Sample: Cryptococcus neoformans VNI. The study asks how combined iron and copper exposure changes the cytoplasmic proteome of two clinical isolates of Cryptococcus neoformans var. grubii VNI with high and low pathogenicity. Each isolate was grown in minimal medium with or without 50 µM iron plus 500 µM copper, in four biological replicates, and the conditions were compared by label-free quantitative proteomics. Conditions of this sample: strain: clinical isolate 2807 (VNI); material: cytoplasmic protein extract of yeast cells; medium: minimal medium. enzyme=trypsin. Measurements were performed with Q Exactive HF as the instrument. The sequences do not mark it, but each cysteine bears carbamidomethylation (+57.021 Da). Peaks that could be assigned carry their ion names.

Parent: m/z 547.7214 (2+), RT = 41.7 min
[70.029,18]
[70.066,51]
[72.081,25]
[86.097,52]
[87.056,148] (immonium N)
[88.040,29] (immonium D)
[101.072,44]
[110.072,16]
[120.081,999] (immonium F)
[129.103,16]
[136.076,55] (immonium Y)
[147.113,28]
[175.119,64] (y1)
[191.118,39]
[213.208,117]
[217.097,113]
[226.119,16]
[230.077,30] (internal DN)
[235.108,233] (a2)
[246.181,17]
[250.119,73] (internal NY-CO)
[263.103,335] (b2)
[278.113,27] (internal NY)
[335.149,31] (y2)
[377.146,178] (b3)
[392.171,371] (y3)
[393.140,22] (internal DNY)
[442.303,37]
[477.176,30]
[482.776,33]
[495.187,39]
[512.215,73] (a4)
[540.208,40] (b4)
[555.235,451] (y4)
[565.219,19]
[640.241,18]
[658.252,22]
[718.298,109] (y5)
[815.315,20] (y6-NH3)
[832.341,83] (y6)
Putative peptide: FDNYYGCR
Est. probability: 0.99
Alternatives: none close
Calculated mass: 1093.4287 Da | Precursor mass error: -0.4 ppm | Share of listed intensity explained: 82% | Bond coverage: 6 of 7 | Protein: Adenosylhomocysteinase (CNAG_00886, J9VRJ9) | Measured neutral mass: 1093.428 Da | Residues whose order the peaks leave open: F1-D2